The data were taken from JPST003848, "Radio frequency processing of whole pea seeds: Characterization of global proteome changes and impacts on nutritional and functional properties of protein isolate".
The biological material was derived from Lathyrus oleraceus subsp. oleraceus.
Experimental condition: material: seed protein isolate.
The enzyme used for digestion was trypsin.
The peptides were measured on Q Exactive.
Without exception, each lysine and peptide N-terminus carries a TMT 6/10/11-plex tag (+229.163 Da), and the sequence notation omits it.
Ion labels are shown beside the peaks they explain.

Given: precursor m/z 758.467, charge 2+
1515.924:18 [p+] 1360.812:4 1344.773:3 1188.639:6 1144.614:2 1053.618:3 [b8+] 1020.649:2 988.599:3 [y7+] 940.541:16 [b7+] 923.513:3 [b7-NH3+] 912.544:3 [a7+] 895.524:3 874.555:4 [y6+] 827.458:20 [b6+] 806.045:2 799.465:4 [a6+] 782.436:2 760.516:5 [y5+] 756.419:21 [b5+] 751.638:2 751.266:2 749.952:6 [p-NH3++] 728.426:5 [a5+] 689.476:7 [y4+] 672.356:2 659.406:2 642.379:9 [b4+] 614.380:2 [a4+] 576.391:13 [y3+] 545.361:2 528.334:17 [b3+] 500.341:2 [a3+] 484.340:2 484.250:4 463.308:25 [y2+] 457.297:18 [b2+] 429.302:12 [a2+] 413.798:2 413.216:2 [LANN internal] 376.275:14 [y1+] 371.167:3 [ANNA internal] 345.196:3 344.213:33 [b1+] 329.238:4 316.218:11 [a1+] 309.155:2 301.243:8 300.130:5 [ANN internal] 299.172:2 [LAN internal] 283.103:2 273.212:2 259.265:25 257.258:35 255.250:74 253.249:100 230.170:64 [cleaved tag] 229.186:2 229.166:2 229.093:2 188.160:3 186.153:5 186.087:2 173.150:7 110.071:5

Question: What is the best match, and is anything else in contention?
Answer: NLANNALISK
Probability correct: 0.99
Alternatives: nothing close